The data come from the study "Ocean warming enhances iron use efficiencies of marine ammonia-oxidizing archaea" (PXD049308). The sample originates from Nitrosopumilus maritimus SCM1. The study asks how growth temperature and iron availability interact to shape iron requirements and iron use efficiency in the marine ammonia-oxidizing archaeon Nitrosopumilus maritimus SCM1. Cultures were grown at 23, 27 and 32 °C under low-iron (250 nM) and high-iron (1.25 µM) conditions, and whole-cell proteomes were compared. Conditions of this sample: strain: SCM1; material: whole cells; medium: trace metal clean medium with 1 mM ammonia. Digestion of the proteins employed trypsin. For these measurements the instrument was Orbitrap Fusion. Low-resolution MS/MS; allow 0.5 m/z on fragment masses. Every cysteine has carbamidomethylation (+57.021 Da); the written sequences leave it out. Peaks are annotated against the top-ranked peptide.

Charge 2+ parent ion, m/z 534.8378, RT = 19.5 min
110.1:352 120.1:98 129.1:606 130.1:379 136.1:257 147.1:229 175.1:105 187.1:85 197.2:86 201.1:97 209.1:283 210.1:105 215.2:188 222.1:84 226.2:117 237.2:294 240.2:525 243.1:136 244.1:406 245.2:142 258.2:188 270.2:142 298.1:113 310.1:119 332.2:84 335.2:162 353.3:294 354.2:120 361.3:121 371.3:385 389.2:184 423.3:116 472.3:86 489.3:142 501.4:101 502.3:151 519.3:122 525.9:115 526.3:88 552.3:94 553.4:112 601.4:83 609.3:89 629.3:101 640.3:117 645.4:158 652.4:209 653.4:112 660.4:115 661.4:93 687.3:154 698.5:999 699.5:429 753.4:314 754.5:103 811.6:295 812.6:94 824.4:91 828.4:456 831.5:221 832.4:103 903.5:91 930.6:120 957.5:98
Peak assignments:
mz,ion
147.1,y1
389.2,y3
502.3,y4
601.4,y5
698.5,y6
811.6,y7
258.2,b2
371.3,b3
129.1,y1-H2O
240.2,b2-H2O
353.3,b3-H2O
525.9,parent-H2O^2
699.5,y6 13C
812.6,y7 13C
Peptide: EKIPVLLEK
Probability correct: 90%
Could also be: KEIPVLLEK - 10%
The peaks leave doubt about the order of one residue pair.
PTMs: none; Chemical formula: C50H89N11O14; Theoretical neutral mass: 1067.6590 Da; Bonds covered: 6 of 8; Protein's organism: Nitrosopumilus maritimus